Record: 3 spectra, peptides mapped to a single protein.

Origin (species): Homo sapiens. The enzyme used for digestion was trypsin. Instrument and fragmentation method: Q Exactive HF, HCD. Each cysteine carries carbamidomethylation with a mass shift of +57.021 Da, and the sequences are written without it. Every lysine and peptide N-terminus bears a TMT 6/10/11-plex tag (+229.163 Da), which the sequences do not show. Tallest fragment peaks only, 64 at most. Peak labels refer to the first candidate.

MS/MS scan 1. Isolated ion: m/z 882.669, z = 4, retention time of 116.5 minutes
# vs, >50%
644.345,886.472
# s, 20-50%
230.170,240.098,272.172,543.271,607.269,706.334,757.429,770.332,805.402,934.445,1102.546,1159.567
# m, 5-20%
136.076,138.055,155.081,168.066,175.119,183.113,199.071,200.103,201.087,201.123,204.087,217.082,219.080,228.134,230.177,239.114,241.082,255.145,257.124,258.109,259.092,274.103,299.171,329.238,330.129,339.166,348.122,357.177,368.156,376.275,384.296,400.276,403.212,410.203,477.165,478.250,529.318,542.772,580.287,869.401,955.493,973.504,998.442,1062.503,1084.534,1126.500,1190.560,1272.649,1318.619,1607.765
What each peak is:
175.119: y(1)
272.172: y(2)
403.212: y(3)
607.269: y(5)
770.332: y(6)
869.401: y(7)
998.442: y(8)
1126.500: y(9)
329.238: b(1)
400.276: b(2)
529.318: b(3)
644.345: b(4)
757.429: b(5)
886.472: b(6)
973.504: b(7)
1102.546: b(8)
1159.567: b(9)
1272.649: b(10)
255.145: y(2)-NH3
543.271: y(5)-CH4SO
706.334: y(6)-CH4SO
805.402: y(7)-CH4SO
934.445: y(8)-CH4SO
1062.503: y(9)-CH4SO
1190.560: y(10)-CH4SO
1318.619: y(11)-CH4SO
955.493: b(7)-H2O
1084.534: b(8)-H2O
199.071: internal-ES-H2O
200.103: internal-QA
201.087: internal-AE
217.082: internal-ES
219.080: internal-M(+15.99)A
228.134: internal-VQ
240.098: internal-QE-H2O
241.082: internal-EE-H2O
257.124: internal-QQ
258.109: internal-QE
259.092: internal-EE
274.103: internal-SEG
299.171: internal-VQA
330.129: internal-AEE
339.166: internal-EVQ-H2O
348.122: internal-M(+15.99)AE
357.177: internal-EVQ
477.165: internal-M(+15.99)AEE
136.076: Imm-Y
230.170: cleaved tag
Proposed sequence: VAEDLESEGLM(+15.99)AEEVQAVQQQEVYGM(+15.99)MPR [high, 90%]; or VAEDLESEGLM(+15.99)AEEVQAVQQQEVYGMM(+15.99)PR [very low, 10%]

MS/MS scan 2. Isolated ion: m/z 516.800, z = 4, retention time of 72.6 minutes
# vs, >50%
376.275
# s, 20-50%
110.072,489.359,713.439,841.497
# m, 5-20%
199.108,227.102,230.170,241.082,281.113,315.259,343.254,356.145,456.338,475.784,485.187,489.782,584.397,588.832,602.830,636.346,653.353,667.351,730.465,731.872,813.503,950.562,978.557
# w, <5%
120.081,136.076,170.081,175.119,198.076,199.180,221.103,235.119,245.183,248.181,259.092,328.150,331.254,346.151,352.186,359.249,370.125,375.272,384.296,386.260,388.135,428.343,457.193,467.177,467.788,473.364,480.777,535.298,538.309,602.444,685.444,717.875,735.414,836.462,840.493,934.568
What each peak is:
376.275: y(1)
489.359: y(2)
245.183: y(2)++
602.444: y(3)
343.254: b(1)
456.338: b(2)
584.397: b(3)
713.439: b(4)
841.497: b(5)
978.557: b(6)
489.782: b(6)++
538.309: b(7)++
602.830: b(8)++
667.351: b(9)++
731.872: b(10)++
359.249: y(1)-NH3
535.298: y(7)-NH3++
480.777: b(6)-H2O++
315.259: a(1)
428.343: a(2)
685.444: a(4)
813.503: a(5)
950.562: a(6)
199.108: internal-PE-CO
227.102: internal-PE
235.119: internal-HP
241.082: internal-EE-H2O
259.092: internal-EE
356.145: internal-PEE
370.125: internal-EEE-H2O
388.135: internal-EEE
485.187: internal-PEEE
110.072: Imm-H
230.170: cleaved tag
Proposed sequence: LIQEQHPEEELIK [very high, 99%]

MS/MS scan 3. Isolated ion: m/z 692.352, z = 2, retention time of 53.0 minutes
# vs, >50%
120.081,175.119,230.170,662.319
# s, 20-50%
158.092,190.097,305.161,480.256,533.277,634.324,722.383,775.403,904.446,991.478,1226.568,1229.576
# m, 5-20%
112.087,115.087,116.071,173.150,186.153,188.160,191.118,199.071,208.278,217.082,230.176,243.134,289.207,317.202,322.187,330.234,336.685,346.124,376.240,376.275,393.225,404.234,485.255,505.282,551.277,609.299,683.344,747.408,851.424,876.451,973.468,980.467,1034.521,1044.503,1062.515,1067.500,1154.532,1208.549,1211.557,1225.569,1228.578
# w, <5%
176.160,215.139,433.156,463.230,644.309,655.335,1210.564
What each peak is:
175.119: y(1)
322.187: y(2)
393.225: y(3)
480.256: y(4)
609.299: y(5)
722.383: y(6)
851.424: y(7)
980.467: y(8)
1067.500: y(9)
317.202: b(1)
404.234: b(2)
533.277: b(3)
662.319: b(4)
775.403: b(5)
904.446: b(6)
991.478: b(7)
1062.515: b(8)
158.092: y(1)-NH3
305.161: y(2)-NH3
463.230: y(4)-NH3
644.309: b(4)-H2O
973.468: b(7)-H2O
1044.503: b(8)-H2O
289.207: a(1)
376.240: a(2)
505.282: a(3)
634.324: a(4)
747.408: a(5)
876.451: a(6)
1034.521: a(8)
683.344: parent-H2O++
199.071: internal-SE-H2O
215.139: internal-EI-CO
217.082: internal-SE
243.134: internal-EI
346.124: internal-SEE
112.087: Imm-R-NH3
120.081: Imm-F
230.170: cleaved tag
Proposed sequence: SSEEIESAFR [very high, 99%]

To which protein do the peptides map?
Spectrin alpha chain, non-erythrocytic 1 (SPTAN1, Q13813).